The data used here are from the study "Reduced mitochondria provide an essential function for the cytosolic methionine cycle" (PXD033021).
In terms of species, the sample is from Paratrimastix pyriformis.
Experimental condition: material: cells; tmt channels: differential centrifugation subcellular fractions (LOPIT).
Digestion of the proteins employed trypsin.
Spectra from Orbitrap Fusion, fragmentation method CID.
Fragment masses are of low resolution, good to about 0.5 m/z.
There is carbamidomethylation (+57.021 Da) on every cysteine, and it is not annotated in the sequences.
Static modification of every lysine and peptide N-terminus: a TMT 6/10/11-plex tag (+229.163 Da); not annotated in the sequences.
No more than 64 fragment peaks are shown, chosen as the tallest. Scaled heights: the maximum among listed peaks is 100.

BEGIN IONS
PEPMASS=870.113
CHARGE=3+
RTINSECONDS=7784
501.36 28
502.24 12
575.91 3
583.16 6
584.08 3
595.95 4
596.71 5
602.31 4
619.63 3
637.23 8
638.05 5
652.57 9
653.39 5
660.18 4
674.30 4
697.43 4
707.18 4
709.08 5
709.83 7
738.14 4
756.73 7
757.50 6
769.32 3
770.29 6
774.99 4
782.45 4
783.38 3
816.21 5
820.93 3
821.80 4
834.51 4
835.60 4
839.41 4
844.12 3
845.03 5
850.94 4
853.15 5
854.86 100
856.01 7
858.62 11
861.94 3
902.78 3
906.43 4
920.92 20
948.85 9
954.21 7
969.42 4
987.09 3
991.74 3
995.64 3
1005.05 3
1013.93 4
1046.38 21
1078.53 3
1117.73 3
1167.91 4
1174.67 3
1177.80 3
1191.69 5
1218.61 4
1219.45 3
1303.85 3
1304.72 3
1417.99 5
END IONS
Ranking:
1. GTELGGEIGFIIGGTNCTTPQTR - fairly high
Elemental formula: C108[13C]4H183N30[15N]O38S
Calculated mass: 2607.3166 Da
Bond coverage: 6 of 22
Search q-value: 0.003
From protein: ATP-dependent RNA helicase TDRD9 (PAPYR_10848, A0ABQ8U524)
Position in protein: 219-241
Precursor neutral mass: 2607.317 Da
Residues whose order the peaks leave open: G1-E3, L4-F10, I12-G14, T15-T18, P20-R23
Identified fragments: 501.36 = y4 | 1046.38 = y20++ | 502.24 = y4 iso1 | 652.57 = b11++ | 709.83 = y13++ | 602.31 = y5 | 1303.85 = b11 | 1078.53 = y9 | 1304.72 = b11 iso1